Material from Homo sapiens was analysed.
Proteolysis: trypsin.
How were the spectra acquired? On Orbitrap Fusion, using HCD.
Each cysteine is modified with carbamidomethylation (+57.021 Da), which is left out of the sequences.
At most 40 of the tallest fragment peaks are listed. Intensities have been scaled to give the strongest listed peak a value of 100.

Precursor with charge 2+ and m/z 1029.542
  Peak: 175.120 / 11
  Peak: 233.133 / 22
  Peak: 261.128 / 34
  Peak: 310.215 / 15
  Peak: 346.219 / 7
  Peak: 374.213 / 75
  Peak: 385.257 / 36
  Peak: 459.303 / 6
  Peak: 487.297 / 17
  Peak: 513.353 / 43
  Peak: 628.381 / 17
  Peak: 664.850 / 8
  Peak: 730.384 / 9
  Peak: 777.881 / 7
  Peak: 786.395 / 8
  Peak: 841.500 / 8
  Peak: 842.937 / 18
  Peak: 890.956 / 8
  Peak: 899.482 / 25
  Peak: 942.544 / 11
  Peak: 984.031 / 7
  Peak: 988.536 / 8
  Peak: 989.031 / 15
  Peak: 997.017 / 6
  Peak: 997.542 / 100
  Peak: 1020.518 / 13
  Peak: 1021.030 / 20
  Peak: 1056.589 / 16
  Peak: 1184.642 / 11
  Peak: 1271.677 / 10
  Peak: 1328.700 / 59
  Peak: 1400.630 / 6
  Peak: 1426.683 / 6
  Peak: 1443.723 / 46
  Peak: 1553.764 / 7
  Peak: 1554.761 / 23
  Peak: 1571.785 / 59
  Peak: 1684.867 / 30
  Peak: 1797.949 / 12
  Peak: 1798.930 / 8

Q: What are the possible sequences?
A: M[+15.9949]ILIQDGSQNTNVDKPLR [secure]

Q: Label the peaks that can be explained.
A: 175.120 = y1; 385.257 = y3; 513.353 = y4; 628.381 = y5; 841.500 = y7; 942.544 = y8; 1056.589 = y9; 1184.642 = y10; 1271.677 = y11; 1328.700 = y12; 664.850 = y12++; 1443.723 = y13; 1571.785 = y14; 786.395 = y14++; 1684.867 = y15; 842.937 = y15++; 1797.949 = y16; 899.482 = y16++; 261.128 = b2; 374.213 = b3; 487.297 = b4; 730.384 = b6; 1553.764 = y14-H2O; 1554.761 = y14-NH3; 777.881 = y14-NH3++; 310.215 = b3-CH4SO; 233.133 = a2; 346.219 = a3; 459.303 = a4; 997.542 = parent-CH4SO++; 1021.030 = parent-NH3++